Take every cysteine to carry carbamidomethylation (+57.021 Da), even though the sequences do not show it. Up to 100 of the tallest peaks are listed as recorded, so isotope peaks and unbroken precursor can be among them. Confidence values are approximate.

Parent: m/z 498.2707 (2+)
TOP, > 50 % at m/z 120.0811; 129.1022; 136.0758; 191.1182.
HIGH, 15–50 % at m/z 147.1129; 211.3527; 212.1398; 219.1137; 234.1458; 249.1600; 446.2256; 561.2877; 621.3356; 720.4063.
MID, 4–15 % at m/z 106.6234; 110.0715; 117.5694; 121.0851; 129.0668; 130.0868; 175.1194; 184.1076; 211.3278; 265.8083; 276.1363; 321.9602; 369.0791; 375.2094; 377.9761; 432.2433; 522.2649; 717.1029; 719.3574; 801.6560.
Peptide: M(+15.99)KVVAFER - 0.98
Error: -0.1 ppm | Intensity explained: 30% | Bond coverage: 4 of 7 | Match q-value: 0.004 | Taxon: Cupriavidus necator | Neutral mass: 994.527 Da | Order not shown by the fragments: M1-K2, A5-E7
Fragment assignments: 120.08 is Imm-F, 621.34 is y5, 720.41 is y6, 212.14 is b2-CH4SO, 276.14 is b2, 175.12 is y1, 375.21 is b3, 522.26 is y4, 121.09 is Imm-F M+1

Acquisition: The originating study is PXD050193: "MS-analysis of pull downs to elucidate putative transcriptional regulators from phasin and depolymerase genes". The sample was obtained from Cupriavidus necator H16. The peptides result from digestion with trypsin. Spectra from Q Exactive HF. The software merged each recognised isotope cluster into one peak at charge 1.